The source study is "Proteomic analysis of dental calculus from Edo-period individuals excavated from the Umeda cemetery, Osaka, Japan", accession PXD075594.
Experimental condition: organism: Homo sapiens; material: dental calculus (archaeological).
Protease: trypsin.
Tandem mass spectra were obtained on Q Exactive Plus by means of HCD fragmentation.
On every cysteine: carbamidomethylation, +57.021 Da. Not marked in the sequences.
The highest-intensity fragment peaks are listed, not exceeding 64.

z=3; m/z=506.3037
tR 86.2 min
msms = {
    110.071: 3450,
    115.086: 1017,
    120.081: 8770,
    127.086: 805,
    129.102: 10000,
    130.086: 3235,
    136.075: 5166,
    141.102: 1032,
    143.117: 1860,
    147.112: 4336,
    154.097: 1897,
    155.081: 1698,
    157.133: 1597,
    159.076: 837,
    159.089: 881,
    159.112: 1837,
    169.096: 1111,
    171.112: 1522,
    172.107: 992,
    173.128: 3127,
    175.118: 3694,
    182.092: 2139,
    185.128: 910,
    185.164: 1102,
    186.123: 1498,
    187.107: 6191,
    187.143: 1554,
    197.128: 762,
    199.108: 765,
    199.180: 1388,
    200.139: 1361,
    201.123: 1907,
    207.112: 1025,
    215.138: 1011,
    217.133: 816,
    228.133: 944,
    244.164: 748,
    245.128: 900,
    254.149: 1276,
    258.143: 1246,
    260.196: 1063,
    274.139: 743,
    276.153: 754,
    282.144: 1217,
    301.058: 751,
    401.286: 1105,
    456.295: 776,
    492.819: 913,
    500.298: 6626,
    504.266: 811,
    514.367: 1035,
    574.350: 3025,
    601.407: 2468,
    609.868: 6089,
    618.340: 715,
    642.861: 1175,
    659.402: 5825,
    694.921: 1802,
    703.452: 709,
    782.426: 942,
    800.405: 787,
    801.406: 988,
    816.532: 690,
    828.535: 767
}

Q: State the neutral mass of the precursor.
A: The m/z less the proton mass (1.00728), all multiplied by 3, is 1515.889 Da.

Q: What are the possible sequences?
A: QAVAYRQVSLLLR
Probability: 0.99

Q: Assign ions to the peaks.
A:
136.08,Y immonium
172.11,a2
175.12,y1
182.09,b2-H2O
282.14,b3-NH3
401.29,y3
492.82,y8++
500.30,prec-H2O+++
514.37,y4
574.35,y9++
601.41,y5
609.87,y10++
659.40,y11++
694.92,y12++
800.41,b7-NH3
828.54,y7

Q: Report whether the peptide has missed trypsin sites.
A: 1 missed: after R6.

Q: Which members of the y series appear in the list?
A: y1, y3, y4, y5, y7, y8, y9, y10, y11 and y12.

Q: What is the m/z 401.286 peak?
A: Peak at m/z 401.286, assigned y3: the last 3 residues (LLR), charge 1+.

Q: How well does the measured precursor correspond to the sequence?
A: +0.5 ppm, based on a calculated m/z of 506.3035.